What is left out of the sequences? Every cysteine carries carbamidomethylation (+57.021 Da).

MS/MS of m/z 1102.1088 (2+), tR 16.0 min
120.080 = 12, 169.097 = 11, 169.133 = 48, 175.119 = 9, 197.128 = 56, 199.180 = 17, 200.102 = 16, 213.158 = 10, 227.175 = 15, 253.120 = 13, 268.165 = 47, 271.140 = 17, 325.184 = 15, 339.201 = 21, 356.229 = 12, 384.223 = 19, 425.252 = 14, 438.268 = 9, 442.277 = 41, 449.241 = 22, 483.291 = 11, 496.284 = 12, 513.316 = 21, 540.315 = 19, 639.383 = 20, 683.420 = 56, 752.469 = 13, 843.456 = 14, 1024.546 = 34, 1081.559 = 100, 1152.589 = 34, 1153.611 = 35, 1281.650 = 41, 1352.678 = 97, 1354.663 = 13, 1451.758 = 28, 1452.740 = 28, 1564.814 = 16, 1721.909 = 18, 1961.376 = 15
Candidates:
1. AGAALVGVLVAEAGPEDAVAPGLR, confident
PTMs: none; Chemical formula: C97H163N27O31; Monoisotopic mass: 2202.2008 Da; Mass error: +1.0 ppm; Explained intensity: 70%; Backbone bonds with an ion: 16 of 23; Observed mass: 2202.203 Da; Residues the ladder does not order: A1-A3, P15-D17, A18-V19, P21-L23
Explained peaks:
- y1, 175.119
- y4, 442.277
- y5, 513.316
- y7, 683.420
- y10, 1024.546
- y11, 1081.559
- y12, 1152.589
- y13, 1281.650
- y14, 1352.678
- y15, 1451.758
- y16, 1564.814
- b3, 200.102
- b4, 271.140
- b5, 384.223
- b6, 483.291
- b7, 540.315
- b8, 639.383
- b9, 752.469
- y4-NH3, 425.252
- y5-NH3, 496.284
- a5, 356.229
- AP internal, 169.097
- LV internal, 213.158
- VAP internal, 268.165
- VAPG internal, 325.184
- AVAP internal, 339.201

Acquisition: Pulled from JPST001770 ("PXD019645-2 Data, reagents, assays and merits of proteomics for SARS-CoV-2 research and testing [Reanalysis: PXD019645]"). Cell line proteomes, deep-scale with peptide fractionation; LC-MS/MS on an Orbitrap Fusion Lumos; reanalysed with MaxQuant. The proteins had been digested by trypsin. Recorded on Orbitrap Fusion Lumos.